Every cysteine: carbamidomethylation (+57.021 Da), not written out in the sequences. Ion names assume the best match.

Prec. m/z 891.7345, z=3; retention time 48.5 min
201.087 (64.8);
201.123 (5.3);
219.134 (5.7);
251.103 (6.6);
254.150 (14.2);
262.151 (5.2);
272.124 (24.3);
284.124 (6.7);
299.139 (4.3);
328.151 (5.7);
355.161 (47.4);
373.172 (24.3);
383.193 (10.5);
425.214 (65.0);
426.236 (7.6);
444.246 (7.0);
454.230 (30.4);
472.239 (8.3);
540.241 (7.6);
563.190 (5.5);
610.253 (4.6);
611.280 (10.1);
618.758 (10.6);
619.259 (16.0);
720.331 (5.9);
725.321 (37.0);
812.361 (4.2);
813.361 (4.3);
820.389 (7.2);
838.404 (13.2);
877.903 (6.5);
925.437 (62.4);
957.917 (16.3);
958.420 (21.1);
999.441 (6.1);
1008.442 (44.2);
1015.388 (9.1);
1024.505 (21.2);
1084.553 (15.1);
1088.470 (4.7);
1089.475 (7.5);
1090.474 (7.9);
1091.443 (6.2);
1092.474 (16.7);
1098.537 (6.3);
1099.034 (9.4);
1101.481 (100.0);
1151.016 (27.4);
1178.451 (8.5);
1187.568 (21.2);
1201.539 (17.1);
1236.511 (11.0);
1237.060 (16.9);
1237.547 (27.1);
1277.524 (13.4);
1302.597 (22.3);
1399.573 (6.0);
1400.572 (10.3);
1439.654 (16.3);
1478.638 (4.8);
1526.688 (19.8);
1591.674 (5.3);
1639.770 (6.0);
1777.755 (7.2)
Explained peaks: 262.151 -> y2 | 425.214 -> y3 | 540.241 -> y4 | 611.280 -> y5 | 725.321 -> y6 | 838.404 -> y7 | 925.437 -> y8 | 1024.505 -> y9 | 1187.568 -> y10 | 1302.597 -> y11 | 1439.654 -> y12 | 720.331 -> y12++ | 1526.688 -> y13 | 1639.770 -> y14 | 820.389 -> y14++ | 877.903 -> y15++ | 957.917 -> y16++ | 1008.442 -> y17++ | 1101.481 -> y18++ | 1151.016 -> y19++ | 1201.539 -> y20++ | 1237.060 -> y21++ | 201.087 -> b2 | 272.124 -> b3 | 373.172 -> b4 | 472.239 -> b5 | 999.441 -> y17-H2O++ | 1092.474 -> y18-H2O++ | 355.161 -> b4-H2O | 454.230 -> b5-H2O | 444.246 -> a5 | 201.123 -> int(TV) | 563.190 -> int(WTCD) | 958.420 -> y16++ isotope
Proposed peptide: AEATVWTCDLSHDYVSINADYRS (confidence 0.99)
Formula: C115H169N31O41S | Precursor mass error: +0.1 ppm | Matched intensity: 76% | Bonds covered: 20 of 22 | Source protein: Arginine biosynthesis bifunctional protein ArgJ (argJ, Q0K6N4) | Position in protein: 386-408 | Species: Cupriavidus necator | Residues whose order the peaks leave open: A1-E2, R22-S23

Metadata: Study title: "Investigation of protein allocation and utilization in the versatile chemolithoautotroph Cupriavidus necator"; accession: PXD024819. The sample was sourced from Cupriavidus necator H16. Sample details: strain: H16 (DSM 428); genome: GCA_000009285.2; material: whole cells; setting: chemostat steady state; medium: minimal medium, ammonium limitation (fructose carbon source); dilution rate: 0.20 per hour. The sample was digested using trypsin. Spectra were acquired by HCD fragmentation; the instrument was Q Exactive HF.